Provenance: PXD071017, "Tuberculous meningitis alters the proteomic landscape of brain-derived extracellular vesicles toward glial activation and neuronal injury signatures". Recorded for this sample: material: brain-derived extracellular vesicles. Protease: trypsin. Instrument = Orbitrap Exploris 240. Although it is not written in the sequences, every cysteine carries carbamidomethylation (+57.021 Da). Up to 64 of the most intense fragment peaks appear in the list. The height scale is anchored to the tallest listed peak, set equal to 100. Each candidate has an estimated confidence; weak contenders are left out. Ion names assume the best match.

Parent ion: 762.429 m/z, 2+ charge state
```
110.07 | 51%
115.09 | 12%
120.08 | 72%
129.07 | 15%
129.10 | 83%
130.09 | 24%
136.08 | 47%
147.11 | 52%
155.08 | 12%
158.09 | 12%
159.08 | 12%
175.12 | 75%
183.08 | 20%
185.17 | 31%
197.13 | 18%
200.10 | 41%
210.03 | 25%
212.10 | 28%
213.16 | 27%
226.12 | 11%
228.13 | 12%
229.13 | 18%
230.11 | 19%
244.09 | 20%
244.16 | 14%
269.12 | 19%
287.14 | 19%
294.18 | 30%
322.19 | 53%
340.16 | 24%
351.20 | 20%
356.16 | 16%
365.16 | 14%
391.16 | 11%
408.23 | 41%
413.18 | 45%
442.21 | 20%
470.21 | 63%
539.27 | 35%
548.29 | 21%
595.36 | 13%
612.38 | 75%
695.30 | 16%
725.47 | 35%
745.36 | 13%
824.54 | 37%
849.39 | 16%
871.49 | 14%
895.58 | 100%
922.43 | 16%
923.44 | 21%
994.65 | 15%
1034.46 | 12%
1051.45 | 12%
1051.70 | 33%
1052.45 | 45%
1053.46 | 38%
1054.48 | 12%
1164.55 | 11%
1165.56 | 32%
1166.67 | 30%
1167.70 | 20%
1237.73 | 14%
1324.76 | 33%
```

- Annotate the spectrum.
  175.12 y1 +R | 612.38 y5 | 725.47 y6 +I | 824.54 y7 +V | 895.58 y8 +A | 994.65 y9 +V | 1237.73 y12 +ADG | 1324.76 y13 +S | 200.10 b2 +AQ | 287.14 b3 +S | 158.09 y1-NH3 | 183.08 b2-NH3 | 269.12 b3-H2O | 340.16 b4-H2O | 228.13 internal GVA | 244.09 internal ADG

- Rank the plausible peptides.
  AQSADGVAVIPVLQR, probability 99%

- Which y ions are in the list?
  y1, y5, y6, y7, y8, y9, y12 and y13.